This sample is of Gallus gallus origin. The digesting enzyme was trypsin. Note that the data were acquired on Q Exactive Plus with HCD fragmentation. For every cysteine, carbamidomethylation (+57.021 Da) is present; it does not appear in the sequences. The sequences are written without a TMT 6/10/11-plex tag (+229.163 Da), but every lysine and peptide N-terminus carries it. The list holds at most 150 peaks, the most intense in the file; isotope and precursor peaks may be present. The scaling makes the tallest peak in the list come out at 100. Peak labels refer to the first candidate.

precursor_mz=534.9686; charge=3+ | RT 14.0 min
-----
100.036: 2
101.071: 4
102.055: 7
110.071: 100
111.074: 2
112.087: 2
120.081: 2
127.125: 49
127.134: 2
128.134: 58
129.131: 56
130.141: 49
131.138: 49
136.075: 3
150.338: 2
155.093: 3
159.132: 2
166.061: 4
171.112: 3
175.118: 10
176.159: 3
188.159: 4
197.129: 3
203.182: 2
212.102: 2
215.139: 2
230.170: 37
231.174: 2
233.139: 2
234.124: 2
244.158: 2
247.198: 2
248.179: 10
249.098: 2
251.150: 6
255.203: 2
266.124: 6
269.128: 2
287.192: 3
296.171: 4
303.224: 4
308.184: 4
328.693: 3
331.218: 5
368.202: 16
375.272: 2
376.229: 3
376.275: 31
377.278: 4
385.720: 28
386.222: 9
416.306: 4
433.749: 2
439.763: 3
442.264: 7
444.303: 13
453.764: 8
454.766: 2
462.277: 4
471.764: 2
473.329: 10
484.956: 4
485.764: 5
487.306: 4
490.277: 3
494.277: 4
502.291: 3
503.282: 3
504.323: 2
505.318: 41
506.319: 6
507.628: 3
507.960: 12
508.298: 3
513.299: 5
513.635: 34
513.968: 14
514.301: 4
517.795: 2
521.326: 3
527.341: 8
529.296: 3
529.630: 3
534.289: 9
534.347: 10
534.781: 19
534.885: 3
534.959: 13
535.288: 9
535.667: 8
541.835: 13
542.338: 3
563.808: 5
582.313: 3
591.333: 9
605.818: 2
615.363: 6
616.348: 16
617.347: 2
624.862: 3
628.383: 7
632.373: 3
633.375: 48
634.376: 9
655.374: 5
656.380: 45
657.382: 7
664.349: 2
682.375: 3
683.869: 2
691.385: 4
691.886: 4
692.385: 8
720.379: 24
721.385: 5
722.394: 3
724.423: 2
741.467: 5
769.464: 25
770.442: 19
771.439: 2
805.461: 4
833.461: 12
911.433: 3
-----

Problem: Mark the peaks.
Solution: imm Q 101.071, imm E 102.055, imm H 110.071, imm H iso1 111.074, reporter ion 127.125, reporter ion 127.134, reporter ion 128.134, reporter ion 129.131, reporter ion 130.141, reporter ion 131.138, tag ion 230.170, tag ion iso1 231.174, y2-H2O++ 244.158, internal IH 251.150, internal HQ 266.124, a1 303.224, y3-H2O++ 308.184, b1 331.218, y1 376.275, y1 iso1 377.278, y4++ 385.720, y4++ iso1 386.222, a2 416.306, y5-NH3++ 433.749, y5++ 442.264, b2 444.303, b6++ 485.764, y2-H2O 487.306, y2 505.318, y2 iso1 506.319, prec-CH4SO+++ 513.635, prec-CH4SO+++ iso1 513.968, prec-CH4SO+++ iso2 514.301, b3-CH4SO 527.341, prec-NH3+++ 529.296, prec-NH3+++ iso1 529.630, b3 591.333, y3-H2O 615.363, y3-NH3 616.348, y3-NH3 iso1 617.347, y3 633.375, y3 iso1 634.376, b4-CH4SO 656.380, b4-CH4SO iso1 657.382, a4 692.385, b4 720.379, b4 iso1 721.385, b4 iso2 722.394, b5-CH4SO 769.464, y4 770.442, y4 iso1 771.439, b5 833.461

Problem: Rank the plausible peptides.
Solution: TLM[Oxidation]EIHQEK - almost certain

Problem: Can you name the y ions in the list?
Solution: y1, y2, y3, y4 and y5.

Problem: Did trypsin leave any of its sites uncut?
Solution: Zero.

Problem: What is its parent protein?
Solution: Pre-mRNA-splicing factor SLU7 (SLU7, Q5ZIG2), residues 467 to 475.